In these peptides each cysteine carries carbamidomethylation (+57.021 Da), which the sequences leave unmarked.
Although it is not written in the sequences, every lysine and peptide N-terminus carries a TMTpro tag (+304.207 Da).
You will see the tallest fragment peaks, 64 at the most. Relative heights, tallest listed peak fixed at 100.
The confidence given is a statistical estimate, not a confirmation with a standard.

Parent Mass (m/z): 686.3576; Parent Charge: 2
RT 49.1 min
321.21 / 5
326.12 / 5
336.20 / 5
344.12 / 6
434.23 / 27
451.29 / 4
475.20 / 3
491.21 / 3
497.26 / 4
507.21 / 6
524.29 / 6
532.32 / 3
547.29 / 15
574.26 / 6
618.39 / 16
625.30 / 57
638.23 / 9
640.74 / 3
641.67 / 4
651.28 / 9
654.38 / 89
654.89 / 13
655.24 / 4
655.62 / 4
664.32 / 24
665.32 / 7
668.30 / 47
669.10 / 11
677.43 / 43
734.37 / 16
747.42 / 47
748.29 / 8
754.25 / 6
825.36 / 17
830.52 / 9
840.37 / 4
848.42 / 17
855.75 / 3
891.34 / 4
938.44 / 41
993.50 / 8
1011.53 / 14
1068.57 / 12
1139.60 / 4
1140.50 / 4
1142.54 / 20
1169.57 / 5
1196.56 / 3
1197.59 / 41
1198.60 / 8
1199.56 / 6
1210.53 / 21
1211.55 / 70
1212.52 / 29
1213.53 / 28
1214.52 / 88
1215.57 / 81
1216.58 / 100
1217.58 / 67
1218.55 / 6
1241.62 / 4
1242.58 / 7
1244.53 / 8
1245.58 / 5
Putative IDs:
  ELAETYGER | high
Calculated mass: 1370.7002 Da | Error: +0.3 ppm | Intensity explained: 33% | Cleavages seen: 8 of 8 | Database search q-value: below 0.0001 | Source protein: Enoyl-CoA hydratase [isoleucine degradation] (KY5_7098, A0A291QKS7) | Organism: Streptomyces formicae | Observed mass: 1370.701 Da
Ion assignments:
y3-NH3	344.12
b1	434.23
y4-NH3	507.21
y4	524.29
b2	547.29
b3	618.39
y5	625.30
precursor-H2O²⁺	677.43
b4	747.42
b4 13C	748.29
y6	754.25
y7	825.36
b5-H2O	830.52
b5	848.42
y8	938.44
b6-H2O	993.50
b6	1011.53
b7	1068.57
a8	1169.57
b8	1197.59
b8 13C	1198.60

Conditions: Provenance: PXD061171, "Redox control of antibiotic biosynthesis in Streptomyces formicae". The specimen is from Streptomyces formicae. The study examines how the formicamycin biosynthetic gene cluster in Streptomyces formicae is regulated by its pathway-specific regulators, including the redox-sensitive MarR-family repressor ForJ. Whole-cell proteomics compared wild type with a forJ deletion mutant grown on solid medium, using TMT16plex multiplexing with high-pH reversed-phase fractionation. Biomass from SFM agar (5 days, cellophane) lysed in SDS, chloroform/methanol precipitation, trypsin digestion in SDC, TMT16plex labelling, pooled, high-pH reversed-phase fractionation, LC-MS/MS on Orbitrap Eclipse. Peptides were generated by digestion with trypsin. Instrument: Orbitrap Eclipse; fragmentation: CID. Low-resolution MS/MS; allow 0.5 m/z on fragment masses.